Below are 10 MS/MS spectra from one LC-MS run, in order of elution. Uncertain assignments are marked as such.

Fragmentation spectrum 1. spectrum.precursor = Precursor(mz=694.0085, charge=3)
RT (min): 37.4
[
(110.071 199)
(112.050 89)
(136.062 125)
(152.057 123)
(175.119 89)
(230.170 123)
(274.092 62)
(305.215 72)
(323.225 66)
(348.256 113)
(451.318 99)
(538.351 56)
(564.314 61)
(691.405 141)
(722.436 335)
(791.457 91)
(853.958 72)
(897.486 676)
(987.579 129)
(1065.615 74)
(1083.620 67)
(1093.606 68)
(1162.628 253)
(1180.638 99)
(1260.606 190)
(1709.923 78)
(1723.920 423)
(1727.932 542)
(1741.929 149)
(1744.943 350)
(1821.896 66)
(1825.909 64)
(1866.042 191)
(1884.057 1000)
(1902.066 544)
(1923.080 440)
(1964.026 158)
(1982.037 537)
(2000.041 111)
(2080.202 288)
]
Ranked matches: {"[TMTpro]-TERHS[Phospho]PVS[Phospho]PSSK[TMTpro]": "98%"}
Explained peaks: 110.071 imm. H; 305.215 tag ion; 451.318 y(1); 538.351 y(2); 691.405 b(3); 722.436 y(4); 791.457 y(5)-H3PO4; 897.486 b(5)-H3PO4; 987.579 y(7)-H3PO4; 1093.606 b(7)-H3PO4; 1260.606 b(8)-H3PO4

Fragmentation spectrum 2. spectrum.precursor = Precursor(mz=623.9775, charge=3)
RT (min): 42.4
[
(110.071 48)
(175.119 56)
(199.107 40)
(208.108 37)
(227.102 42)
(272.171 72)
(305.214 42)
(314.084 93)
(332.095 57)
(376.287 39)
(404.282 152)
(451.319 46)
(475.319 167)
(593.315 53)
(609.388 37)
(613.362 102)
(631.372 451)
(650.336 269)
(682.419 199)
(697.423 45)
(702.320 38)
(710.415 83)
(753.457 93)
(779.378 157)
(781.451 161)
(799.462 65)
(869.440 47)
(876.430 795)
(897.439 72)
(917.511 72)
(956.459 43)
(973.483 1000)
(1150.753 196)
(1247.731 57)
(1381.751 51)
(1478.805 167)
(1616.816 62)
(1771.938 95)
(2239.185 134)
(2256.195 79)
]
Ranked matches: {"[TMTpro]-VASS[Phospho]PAPPEGPSHPR": "80%", "[TMTpro]-VAS[Phospho]SPAPPEGPSHPR": "15%"}
The fragments leave the site open.
Explained peaks under the best match: 110.071 imm. H; 175.119 y(1); 199.107 int(PE-CO); 227.102 int(PE); 272.171 y(2); 305.214 tag ion; 376.287 a(1); 404.282 b(1); 475.319 b(2); 593.315 y(5); 631.372 b(4)-H3PO4; 650.336 y(6); 779.378 y(7); 799.462 b(6)-H3PO4; 869.440 a(6); 876.430 y(8); 897.439 b(6); 956.459 y(9)-NH3; 973.483 y(9)

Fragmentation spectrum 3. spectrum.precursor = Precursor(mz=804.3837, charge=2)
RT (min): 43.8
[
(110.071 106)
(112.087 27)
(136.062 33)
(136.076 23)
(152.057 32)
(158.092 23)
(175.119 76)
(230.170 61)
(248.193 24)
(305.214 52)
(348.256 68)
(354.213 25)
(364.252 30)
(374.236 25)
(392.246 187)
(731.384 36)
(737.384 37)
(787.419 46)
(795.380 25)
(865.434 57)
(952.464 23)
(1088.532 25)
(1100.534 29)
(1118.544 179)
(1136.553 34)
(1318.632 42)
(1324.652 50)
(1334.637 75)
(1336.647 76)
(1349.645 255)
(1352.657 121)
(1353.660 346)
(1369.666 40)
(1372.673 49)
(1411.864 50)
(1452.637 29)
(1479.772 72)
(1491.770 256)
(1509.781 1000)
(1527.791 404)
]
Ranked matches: {"[TMTpro]-SPS[Phospho]SSTGSIASSR": "60%", "[TMTpro]-S[Phospho]PSSSTGSIASSR": "20%", "[TMTpro]-SPSS[Phospho]STGSIASSR": "5%"}
The fragments leave the site open.
Explained peaks under the best match: 112.087 imm. R-NH3; 158.092 y(1)-NH3; 175.119 y(1); 305.214 tag ion; 364.252 a(1); 392.246 b(1); 795.380 parent-H2O^2; 865.434 y(9); 952.464 y(10); 1118.544 y(12)-H3PO4

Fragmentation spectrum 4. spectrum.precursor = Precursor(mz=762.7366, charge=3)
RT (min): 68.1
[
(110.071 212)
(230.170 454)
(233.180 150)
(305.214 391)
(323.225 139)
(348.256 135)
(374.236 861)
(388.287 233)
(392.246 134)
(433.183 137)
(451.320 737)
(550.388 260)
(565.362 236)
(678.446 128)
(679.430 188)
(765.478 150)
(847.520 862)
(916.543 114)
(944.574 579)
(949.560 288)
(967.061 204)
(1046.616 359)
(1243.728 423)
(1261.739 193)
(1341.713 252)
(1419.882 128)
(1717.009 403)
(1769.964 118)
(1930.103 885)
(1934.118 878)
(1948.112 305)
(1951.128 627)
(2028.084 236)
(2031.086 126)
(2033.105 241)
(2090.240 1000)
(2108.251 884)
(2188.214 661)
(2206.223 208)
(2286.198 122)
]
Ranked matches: {"[TMTpro]-S[Phospho]PAEAK[TMTpro]S[Phospho]PAEVK[TMTpro]": "99%"}
Explained peaks: 305.214 tag ion; 451.320 y(1); 550.388 y(2); 679.430 y(3); 847.520 y(5); 916.543 y(6)-H3PO4; 1341.713 b(7)-H3PO4; 1419.882 y(8)-H3PO4; 1717.009 y(11)-H3PO4; 2286.198 parent

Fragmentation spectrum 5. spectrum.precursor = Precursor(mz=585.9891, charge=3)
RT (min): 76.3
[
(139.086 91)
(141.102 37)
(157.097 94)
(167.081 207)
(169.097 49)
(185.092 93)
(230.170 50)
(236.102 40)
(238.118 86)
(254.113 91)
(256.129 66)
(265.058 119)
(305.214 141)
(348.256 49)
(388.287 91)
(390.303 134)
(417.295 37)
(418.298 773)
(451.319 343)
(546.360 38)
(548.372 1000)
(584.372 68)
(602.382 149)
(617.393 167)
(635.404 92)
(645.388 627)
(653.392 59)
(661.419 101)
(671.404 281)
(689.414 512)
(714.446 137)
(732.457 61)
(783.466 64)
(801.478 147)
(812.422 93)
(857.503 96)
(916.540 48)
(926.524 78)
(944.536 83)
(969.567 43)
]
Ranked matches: {"[TMTpro]-LPSSPASPS[Phospho]PK[TMTpro]": "85%", "[TMTpro]-LPSSPAS[Phospho]PSPK[TMTpro]": "15%"}
The fragments leave the site open.
Explained peaks under the best match: 141.102 int(PA-CO); 157.097 int(PS-CO); 167.081 int(PS-H2O); 169.097 int(PA); 185.092 int(PS); 238.118 int(SPA-H2O); 256.129 int(SPA); 265.058 int(PS[Phospho]); 305.214 tag ion; 390.303 a(1); 418.298 b(1); 451.319 y(1); 548.372 y(2); 584.372 b(3)-H2O; 602.382 b(3); 617.393 y(3)-H3PO4; 661.419 a(4); 671.404 b(4)-H2O; 689.414 b(4); 714.446 y(4)-H3PO4; 801.478 y(5)-H3PO4; 812.422 y(4); 857.503 b(6); 916.540 a(7); 926.524 b(7)-H2O; 944.536 b(7); 969.567 y(7)-H3PO4

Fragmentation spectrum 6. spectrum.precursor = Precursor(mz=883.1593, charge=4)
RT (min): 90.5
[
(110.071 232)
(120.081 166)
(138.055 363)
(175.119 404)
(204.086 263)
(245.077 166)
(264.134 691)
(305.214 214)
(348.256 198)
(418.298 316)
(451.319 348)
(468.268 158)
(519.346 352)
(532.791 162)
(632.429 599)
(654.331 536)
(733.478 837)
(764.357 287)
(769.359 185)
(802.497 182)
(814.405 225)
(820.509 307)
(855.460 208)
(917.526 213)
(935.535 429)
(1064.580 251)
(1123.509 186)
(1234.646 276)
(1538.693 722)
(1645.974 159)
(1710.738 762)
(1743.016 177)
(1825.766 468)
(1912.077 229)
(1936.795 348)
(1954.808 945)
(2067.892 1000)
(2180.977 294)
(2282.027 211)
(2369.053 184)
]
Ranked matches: {"[TMTpro]-LTLTSDESTLIEDGNGRSDGS[Phospho]LDDGEGVHR": "65%", "[TMTpro]-LTLTSDES[Phospho]TLIEDGNGRSDGSLDDGEGVHR": "10%", "[TMTpro]-LTLTSDESTLIEDGNGRS[Phospho]DGSLDDGEGVHR": "5%"}
The fragments leave the site open.
Explained peaks under the best match: 110.071 imm. H; 175.119 y(1); 245.077 int(DE); 305.214 tag ion; 418.298 b(1); 468.268 y(4); 519.346 b(2); 632.429 b(3); 654.331 y(6); 733.478 b(4); 769.359 y(7); 802.497 b(5)-H2O; 820.509 b(5); 917.526 b(6)-H2O; 935.535 b(6); 1064.580 b(7); 1123.509 y(11)-H3PO4; 1234.646 b(9)-H2O; 1538.693 y(15)-H3PO4

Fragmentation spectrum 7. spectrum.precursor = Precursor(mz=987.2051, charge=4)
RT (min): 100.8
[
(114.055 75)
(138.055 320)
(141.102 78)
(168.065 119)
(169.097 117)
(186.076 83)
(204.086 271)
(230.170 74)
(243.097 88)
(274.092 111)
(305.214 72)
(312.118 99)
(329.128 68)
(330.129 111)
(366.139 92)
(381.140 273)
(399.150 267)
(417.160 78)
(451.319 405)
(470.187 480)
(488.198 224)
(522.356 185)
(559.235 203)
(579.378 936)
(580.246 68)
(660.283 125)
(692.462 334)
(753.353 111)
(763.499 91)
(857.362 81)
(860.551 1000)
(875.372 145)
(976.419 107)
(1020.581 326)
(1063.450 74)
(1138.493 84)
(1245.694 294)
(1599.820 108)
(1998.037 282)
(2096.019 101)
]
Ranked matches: {"[Acetyl]-AESSAATQSPSVSSSSSGAEPSTLGGGGGS[Phospho]PGAC[Carbamidomethyl]PALGAK[TMTpro]": "55%", "[Acetyl]-AESSAATQSPSVSSSSSGAEPS[Phospho]TLGGGGGSPGAC[Carbamidomethyl]PALGAK[TMTpro]": "5%"}
The fragments leave the site open.
Explained peaks under the best match: 114.055 b(1); 141.102 int(PA-CO); 169.097 int(PA); 243.097 b(2); 305.214 tag ion; 312.118 b(3)-H2O; 329.128 int(AC[Carbamidomethyl]P); 330.129 b(3); 399.150 b(4)-H2O; 417.160 b(4); 451.319 y(1); 470.187 b(5)-H2O; 488.198 b(5); 522.356 y(2); 559.235 b(6); 579.378 y(3); 660.283 b(7); 692.462 y(4); 763.499 y(5); 857.362 b(9)-H2O; 860.551 y(6); 875.372 b(9); 1020.581 y(7); 1245.694 y(10); 1599.820 y(16)-H3PO4; 1998.037 y(20)-H3PO4; 2096.019 y(20)

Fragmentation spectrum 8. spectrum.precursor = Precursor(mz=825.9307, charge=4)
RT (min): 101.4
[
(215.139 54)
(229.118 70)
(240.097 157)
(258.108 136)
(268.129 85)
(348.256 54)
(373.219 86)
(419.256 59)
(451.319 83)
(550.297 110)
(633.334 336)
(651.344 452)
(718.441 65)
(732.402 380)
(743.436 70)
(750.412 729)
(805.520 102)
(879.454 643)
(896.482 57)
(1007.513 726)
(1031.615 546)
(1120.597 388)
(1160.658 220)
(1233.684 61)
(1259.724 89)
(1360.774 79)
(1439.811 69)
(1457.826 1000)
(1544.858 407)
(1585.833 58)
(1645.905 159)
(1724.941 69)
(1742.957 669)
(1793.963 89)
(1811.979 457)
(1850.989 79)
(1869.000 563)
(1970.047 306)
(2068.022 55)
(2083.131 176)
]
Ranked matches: {"[TMTpro]-NMTVEQLLTGS[Phospho]PTSPTVEPEK[TMTpro]PTR": "98%"}
Explained peaks: 215.139 int(LT); 229.118 int(VE); 240.097 int(EQ-H2O); 258.108 int(EQ); 373.219 y(3); 419.256 b(1); 550.297 b(2); 633.334 b(3)-H2O; 651.344 b(3); 732.402 b(4)-H2O; 750.412 b(4); 805.520 y(4); 879.454 b(5); 1007.513 b(6); 1031.615 y(6); 1120.597 b(7); 1160.658 y(7); 1233.684 b(8); 1259.724 y(8); 1360.774 y(9); 1439.811 y(10)-H2O; 1457.826 y(10); 1544.858 y(11); 1645.905 y(12); 1724.941 y(13)-H2O; 1742.957 y(13); 1811.979 y(14)-H3PO4; 1869.000 y(15)-H3PO4; 1970.047 y(16)-H3PO4; 2068.022 y(16); 2083.131 y(17)-H3PO4

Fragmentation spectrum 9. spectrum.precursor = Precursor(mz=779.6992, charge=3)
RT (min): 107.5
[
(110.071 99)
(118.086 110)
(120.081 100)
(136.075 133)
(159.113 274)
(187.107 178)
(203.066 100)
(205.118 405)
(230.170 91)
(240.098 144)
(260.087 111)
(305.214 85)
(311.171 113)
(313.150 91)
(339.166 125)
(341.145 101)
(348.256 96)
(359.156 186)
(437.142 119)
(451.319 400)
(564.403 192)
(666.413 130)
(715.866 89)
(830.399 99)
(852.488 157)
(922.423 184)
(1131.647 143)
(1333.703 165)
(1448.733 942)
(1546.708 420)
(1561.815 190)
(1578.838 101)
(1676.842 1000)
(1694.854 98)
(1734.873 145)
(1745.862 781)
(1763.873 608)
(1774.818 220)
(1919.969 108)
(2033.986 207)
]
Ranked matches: {"[TMTpro]-DLYRPLS[Phospho]SDDLDSVGDSV": "65%", "[TMTpro]-DLYRPLSS[Phospho]DDLDSVGDSV": "35%"}
The fragments leave the site open.
Explained peaks under the best match: 118.086 y(1); 136.075 imm. Y; 187.107 y(2)-H2O; 203.066 int(SD); 205.118 y(2); 260.087 int(GDS); 305.214 tag ion; 359.156 y(4)-H2O; 830.399 b(11)^2; 852.488 b(4); 922.423 b(13)-H2O^2; 1131.647 b(7)-H3PO4; 1333.703 b(9)-H3PO4; 1448.733 b(10)-H3PO4; 1546.708 b(10); 1561.815 b(11)-H3PO4; 1676.842 b(12)-H3PO4; 1763.873 b(13)-H3PO4; 1774.818 b(12); 1919.969 b(15)-H3PO4

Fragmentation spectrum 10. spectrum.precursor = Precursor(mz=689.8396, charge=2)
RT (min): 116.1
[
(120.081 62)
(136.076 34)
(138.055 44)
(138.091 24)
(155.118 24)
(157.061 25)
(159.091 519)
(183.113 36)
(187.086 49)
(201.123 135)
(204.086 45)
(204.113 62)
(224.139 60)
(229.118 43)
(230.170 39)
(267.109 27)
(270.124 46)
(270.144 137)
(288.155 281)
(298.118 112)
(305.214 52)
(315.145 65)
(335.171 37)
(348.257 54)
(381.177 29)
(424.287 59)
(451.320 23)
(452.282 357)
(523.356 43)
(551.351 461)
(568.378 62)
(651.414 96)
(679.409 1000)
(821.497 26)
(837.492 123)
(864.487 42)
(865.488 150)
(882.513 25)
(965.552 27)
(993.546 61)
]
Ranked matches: {"[TMTpro]-FVQWQSS[Phospho]I": "75%", "[TMTpro]-FVQWQS[Phospho]SI": "20%"}
The fragments leave the site open.
Explained peaks under the best match: 120.081 imm. F; 159.091 imm. W; 201.123 y(2)-H3PO4; 288.155 y(3)-H3PO4; 305.214 tag ion; 315.145 int(QW); 424.287 a(1); 452.282 b(1); 523.356 a(2); 551.351 b(2); 651.414 a(3); 679.409 b(3); 837.492 a(4); 865.488 b(4); 965.552 a(5); 993.546 b(5)

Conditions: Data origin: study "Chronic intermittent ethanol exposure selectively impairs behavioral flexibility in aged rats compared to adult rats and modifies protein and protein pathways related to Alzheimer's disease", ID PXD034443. The sample was obtained from Rattus norvegicus. Sample conditions: material: hippocampus; time: aged (70 weeks old at start); extract: phosphopeptide enrichment; tmt mix: ethanol gavage and water gavage rats; fraction: 4. Protease for the digest: trypsin. The spectra were recorded on Q Exactive HF.